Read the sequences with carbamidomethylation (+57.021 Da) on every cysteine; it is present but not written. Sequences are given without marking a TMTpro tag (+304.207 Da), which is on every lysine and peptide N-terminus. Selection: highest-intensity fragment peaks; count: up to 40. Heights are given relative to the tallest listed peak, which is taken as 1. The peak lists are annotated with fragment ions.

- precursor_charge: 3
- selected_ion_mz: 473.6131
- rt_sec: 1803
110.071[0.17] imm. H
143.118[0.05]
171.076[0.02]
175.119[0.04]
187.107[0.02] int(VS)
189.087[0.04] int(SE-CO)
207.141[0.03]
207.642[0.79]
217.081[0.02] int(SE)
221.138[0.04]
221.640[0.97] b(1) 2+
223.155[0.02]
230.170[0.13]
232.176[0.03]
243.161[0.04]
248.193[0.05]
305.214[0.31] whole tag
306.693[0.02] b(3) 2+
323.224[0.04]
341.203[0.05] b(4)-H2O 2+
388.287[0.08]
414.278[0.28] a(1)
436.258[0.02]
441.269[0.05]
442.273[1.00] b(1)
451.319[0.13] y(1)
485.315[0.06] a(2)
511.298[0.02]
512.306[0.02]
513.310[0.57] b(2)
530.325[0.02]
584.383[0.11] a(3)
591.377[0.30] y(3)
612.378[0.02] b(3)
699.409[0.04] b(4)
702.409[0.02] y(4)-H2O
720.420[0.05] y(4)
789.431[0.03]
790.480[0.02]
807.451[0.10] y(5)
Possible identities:
* HAVSEGT(-h2o)K | 85%
Modifications: dehydration on T7; Precursor error: +0.0 ppm; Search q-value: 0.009; Neutral mass: 1417.817 Da

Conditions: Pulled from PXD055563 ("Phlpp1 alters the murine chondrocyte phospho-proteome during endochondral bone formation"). Source organism: Mus musculus. Sample details: material: chondrocytes; extract: total protein (unenriched); fraction: 02. Proteolysis was carried out with trypsin. Spectra from Orbitrap Fusion Lumos.